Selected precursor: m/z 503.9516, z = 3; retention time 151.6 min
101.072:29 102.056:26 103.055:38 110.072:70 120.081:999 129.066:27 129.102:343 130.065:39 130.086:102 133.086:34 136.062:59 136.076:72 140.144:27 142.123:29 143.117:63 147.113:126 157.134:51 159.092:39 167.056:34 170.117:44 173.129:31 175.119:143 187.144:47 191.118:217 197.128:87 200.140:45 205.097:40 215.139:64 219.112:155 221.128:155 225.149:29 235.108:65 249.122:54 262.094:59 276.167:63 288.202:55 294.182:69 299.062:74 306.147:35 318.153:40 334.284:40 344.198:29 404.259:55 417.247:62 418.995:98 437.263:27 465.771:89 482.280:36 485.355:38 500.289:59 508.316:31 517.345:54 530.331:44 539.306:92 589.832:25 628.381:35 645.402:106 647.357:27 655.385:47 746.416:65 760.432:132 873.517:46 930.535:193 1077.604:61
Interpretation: FALTFGLDQLKTR (prob. 50%); alternatively FALTFGLDQIKTR (prob. 50%)
The I/L forms fit the peaks equally well.
Observed mass: 1508.833 Da
Fragment annotation under the best match:
- 175.119: y1
- 276.167: y2
- 404.259: y3
- 517.345: y4
- 645.402: y5
- 760.432: y6
- 873.517: y7
- 437.263: y7++
- 930.535: y8
- 465.771: y8++
- 1077.604: y9
- 539.306: y9++
- 589.832: y10++
- 219.112: b2
- 628.381: y5-NH3
- 191.118: a2
- 187.144: internal-LT-CO
- 197.128: internal-LT-H2O
- 205.097: internal-FG
- 215.139: internal-LT
- 221.128: internal-TF-CO
- 249.122: internal-TF
- 306.147: internal-TFG
- 101.072: imm(Q)
- 120.081: imm(F)

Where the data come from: The biological material was derived from Homo sapiens. The proteins had been digested by trypsin. Acquired with HCD fragmentation.